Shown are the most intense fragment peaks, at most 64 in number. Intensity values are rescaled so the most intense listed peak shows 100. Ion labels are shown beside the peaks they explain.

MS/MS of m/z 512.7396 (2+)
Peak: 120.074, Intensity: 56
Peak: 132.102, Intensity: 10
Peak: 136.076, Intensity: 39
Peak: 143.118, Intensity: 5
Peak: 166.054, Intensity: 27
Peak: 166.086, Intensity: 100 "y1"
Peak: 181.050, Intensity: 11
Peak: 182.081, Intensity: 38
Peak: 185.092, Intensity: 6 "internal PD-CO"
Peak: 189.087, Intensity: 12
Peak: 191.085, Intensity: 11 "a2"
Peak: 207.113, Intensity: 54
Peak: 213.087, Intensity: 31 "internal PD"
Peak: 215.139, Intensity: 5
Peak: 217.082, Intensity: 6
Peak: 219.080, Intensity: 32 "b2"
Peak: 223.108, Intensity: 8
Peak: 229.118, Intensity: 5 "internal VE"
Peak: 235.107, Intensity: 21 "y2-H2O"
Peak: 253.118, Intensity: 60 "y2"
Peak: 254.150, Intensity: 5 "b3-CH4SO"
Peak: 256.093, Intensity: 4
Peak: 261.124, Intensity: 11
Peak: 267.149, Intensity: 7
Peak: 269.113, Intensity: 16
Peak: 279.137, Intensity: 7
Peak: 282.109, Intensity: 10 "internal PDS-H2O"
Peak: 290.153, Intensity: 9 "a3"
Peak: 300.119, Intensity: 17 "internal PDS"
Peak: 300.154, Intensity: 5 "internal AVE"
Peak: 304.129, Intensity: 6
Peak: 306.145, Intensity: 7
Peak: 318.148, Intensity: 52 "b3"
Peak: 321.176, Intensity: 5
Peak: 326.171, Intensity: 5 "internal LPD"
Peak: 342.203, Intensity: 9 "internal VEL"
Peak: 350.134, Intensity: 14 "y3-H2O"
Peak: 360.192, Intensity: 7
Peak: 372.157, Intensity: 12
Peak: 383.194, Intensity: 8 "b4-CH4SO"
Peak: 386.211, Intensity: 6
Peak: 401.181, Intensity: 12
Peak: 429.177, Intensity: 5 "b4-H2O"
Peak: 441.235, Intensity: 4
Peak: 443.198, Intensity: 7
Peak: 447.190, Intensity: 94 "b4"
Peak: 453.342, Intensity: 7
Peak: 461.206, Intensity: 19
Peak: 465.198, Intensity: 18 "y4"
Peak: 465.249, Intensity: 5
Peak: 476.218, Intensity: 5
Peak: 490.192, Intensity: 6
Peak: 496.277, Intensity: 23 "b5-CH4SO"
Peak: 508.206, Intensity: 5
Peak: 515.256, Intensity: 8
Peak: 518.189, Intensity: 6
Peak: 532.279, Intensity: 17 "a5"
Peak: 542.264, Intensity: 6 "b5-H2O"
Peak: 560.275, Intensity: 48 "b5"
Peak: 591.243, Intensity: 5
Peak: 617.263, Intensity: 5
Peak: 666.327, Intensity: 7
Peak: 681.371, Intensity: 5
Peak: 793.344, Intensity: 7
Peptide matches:
* M(ox)AVELPDSF, 99%
Mods: oxidation on M1
Chemical formula: C45H69N9O16S
Precursor mass error: +6.2 ppm
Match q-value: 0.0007
Measured neutral mass: 1023.465 Da
Order not fixed by the main ion series: M1-A2, P6-D7

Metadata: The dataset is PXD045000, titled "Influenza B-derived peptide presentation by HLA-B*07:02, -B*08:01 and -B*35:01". Source species: Homo sapiens. Digestion protocol: none (no protease). Tandem mass spectra were obtained on Q Exactive.